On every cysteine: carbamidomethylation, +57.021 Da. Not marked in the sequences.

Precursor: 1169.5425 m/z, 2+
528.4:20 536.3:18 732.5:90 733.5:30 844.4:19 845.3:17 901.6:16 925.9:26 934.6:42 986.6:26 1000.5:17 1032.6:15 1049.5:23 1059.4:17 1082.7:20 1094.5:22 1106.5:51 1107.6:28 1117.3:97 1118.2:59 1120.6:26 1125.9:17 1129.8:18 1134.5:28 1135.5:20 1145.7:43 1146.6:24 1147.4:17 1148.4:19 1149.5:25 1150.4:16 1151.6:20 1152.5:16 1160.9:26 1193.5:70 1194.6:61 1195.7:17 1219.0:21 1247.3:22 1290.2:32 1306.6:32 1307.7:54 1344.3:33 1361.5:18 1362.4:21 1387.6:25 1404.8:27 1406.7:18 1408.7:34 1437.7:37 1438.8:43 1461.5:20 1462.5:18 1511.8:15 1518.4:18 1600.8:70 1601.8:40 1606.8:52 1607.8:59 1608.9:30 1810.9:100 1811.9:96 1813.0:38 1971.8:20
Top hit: MPADLPIYMISGDSDPVSNMGK (confidence 90%)
Calculated monoisotopic mass: 2337.0691 Da
Precursor mass error: +0.6 ppm
Bond coverage: 10 of 21
Taxon: Eubacterium limosum
Residues the ladder does not order: M1-L5, P6-I7, S14-D15, P16-V17, S18-K22
Matched peaks:
y17+	1810.9
y17+ M+1	1811.9
y7+	732.5
y15+	1600.8
y12+	1193.5
y12+ M+1	1194.6
b15+ M+1	1607.8
b15+	1606.8
y11+	1106.5
b10+	1145.7
y9+	934.6
y15+ M+1	1601.8
y14+	1437.7
y13+	1306.6
y7+ M+1	733.5
y11+ M+1	1107.6
b13+	1404.8
precursor-H2O++	1160.9
b10+ M+1	1146.6
y10+	1049.5
b5+	528.4
y5+	536.3
b8+	901.6
b9+	1032.6

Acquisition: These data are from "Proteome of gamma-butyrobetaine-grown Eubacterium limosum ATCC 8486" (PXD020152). Sample source (organism): Eubacterium limosum. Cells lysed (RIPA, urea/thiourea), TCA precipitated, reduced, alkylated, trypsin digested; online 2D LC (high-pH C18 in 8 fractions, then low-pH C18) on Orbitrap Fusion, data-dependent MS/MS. Experimental condition: strain: ATCC 8486; genome: CP019962.1; material: cells; treatment: gamma-butyrobetaine as growth substrate; dose: 50 mM; medium: defined anaerobic low salt medium. Protease used: trypsin. The measurements were made on Orbitrap Fusion. Fragment masses are of low resolution, good to about 0.5 m/z.